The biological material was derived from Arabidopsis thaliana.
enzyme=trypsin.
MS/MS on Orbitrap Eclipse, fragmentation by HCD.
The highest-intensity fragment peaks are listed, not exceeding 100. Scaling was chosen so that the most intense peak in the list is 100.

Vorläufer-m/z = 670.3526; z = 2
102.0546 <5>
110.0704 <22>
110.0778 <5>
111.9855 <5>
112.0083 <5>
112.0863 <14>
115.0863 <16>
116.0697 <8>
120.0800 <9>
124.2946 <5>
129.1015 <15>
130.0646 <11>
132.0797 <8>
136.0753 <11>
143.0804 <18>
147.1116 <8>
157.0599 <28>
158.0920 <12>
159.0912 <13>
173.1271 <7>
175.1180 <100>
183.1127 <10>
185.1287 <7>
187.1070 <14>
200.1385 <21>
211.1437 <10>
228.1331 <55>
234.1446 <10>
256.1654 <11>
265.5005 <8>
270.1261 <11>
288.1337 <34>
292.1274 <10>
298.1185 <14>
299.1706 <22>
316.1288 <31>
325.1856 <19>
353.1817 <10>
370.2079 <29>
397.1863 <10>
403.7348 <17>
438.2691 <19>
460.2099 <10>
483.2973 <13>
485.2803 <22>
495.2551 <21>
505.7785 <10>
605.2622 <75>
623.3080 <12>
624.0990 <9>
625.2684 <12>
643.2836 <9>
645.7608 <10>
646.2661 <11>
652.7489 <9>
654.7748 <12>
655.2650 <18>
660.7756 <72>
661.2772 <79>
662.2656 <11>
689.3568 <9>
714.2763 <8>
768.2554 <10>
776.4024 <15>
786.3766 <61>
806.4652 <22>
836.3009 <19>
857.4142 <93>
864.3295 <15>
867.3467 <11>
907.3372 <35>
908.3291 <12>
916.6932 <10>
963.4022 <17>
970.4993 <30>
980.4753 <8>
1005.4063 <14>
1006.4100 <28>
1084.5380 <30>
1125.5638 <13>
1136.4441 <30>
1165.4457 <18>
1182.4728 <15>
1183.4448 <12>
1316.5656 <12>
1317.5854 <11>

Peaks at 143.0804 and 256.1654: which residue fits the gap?
The observed gap, 113.0850, agrees with the residue mass of leucine or isoleucine (L/I), 113.0841.

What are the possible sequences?
- AALNLAYQNFSK, firm

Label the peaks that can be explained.
147.1116 y(1); 234.1446 y(2); 495.2551 y(4); 623.3080 y(5); 786.3766 y(6); 857.4142 y(7); 970.4993 y(8); 1084.5380 y(9); 143.0804 b(2); 256.1654 b(3); 370.2079 b(4); 129.1015 y(1)-H2O; 353.1817 b(4)-NH3; 115.0863 a(2); 299.1706 internal ALN; 120.0800 Imm-F; 136.0753 Imm-Y

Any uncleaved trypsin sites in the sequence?
Missed sites: 0.

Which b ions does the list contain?
b2, b3 and b4.